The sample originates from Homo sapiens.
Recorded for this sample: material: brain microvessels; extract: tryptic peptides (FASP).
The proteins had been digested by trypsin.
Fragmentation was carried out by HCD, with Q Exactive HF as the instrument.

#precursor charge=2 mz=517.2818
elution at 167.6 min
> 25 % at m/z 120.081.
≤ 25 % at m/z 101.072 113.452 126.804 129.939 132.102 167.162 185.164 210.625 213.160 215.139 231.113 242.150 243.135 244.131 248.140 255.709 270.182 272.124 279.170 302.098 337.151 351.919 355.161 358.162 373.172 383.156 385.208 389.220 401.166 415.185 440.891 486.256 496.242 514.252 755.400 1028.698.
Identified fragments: 101.072 (imm(Q)), 120.081 (imm(F)), 132.102 (y1), 185.164 (internal VL-CO), 213.160 (internal VL), 215.139 (a2), 242.150 (internal LQ), 243.135 (b2), 270.182 (internal GVL), 272.124 (internal DGV), 279.170 (y2), 302.098 (internal EDG), 358.162 (b3), 385.208 (internal DGVL), 389.220 (y3-H2O), 401.166 (internal EDGV), 415.185 (b4), 486.256 (a5), 496.242 (b5-H2O), 514.252 (b5), 755.400 (b7)
Assignment: IEDGVLQFL
Est. probability: 99%
Chemical formula: C48H76N10O15 | Theoretical neutral mass: 1032.5492 Da | Explained intensity: 84% | Bond coverage: 6 of 8 | Source protein: Collagen alpha-3(VI) chain (COL6A3, P12111) | Observed mass: 1032.549 Da | Cleavage: one end was not made by the enzyme | Residues the ladder does not order: I1-E2, L6-Q7